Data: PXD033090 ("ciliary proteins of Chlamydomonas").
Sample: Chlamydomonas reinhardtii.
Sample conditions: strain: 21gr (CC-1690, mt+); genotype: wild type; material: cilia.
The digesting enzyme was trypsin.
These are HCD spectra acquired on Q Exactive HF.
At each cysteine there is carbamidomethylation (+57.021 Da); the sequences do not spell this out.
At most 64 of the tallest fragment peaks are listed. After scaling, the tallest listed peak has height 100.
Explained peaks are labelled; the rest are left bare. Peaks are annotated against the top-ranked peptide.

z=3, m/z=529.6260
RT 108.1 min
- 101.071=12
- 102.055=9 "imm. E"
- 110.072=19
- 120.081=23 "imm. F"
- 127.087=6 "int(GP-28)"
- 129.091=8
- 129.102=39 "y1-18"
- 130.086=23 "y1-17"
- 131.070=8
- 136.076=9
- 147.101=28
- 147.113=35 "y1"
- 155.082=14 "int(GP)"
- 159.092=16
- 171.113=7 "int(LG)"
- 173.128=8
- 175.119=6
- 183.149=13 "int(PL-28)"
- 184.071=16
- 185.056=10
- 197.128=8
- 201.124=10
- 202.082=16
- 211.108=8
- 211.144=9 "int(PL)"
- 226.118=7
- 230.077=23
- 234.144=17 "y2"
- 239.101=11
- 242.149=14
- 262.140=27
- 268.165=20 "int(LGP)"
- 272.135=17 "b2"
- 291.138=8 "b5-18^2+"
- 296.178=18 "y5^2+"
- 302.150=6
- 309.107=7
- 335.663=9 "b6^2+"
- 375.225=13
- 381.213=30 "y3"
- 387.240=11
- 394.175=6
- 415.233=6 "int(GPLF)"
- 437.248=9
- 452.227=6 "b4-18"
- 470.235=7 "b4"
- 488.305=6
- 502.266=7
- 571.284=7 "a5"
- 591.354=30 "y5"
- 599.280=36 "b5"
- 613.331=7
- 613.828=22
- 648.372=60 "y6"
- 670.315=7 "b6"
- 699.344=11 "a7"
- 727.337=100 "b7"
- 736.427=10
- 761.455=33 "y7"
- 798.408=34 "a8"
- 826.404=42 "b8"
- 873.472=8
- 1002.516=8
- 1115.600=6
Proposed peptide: RDPTEAGVLGPLFSK [firm]
Chemical formula: C71H115N19O22; Calculated mass: 1585.8464 Da; Precursor error: +6.1 ppm; Intensity explained: 63%; Cleavages seen: 11 of 14; Taxon: Chlamydomonas reinhardtii; Measured neutral mass: 1585.856 Da